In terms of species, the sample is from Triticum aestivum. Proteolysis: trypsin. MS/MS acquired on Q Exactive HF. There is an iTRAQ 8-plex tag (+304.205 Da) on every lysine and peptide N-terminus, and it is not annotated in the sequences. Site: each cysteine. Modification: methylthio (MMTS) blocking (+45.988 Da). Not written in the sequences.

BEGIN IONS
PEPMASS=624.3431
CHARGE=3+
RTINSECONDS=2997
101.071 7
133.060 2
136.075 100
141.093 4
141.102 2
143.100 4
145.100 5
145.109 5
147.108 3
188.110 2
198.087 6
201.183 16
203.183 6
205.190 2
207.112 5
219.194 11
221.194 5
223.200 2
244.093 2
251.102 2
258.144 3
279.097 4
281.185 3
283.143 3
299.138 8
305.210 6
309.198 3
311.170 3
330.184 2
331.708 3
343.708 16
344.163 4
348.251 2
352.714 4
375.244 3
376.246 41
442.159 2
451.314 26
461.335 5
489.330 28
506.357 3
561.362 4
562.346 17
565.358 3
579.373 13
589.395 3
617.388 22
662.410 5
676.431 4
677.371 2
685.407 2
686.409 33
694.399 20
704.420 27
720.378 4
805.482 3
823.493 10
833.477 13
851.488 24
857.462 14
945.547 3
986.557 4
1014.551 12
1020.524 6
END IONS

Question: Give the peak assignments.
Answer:
451.314  y1
579.373  y2
694.399  y3
857.462  y4
1020.524  y5
376.246  b1
489.330  b2
617.388  b3
704.420  b4
851.488  b5
1014.551  b6
561.362  y2-H2O
562.346  y2-NH3
677.371  y3-NH3
686.409  b4-H2O
833.477  b5-H2O
348.251  a1
461.335  a2
589.395  a3
823.493  a5
986.557  a6
244.093  DQ internal
251.102  YD-CO internal
279.097  YD internal
442.159  YYD internal
101.071  imm. Q
136.075  imm. Y
305.210  whole tag

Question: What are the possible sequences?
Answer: ALQSFYYDQK [high, 99%]

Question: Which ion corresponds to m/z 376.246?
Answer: The peak at m/z 376.246 is b1: the first residue (A), charge 1+.

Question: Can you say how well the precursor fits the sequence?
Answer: The expected m/z is 624.3435, making the error -0.6 ppm.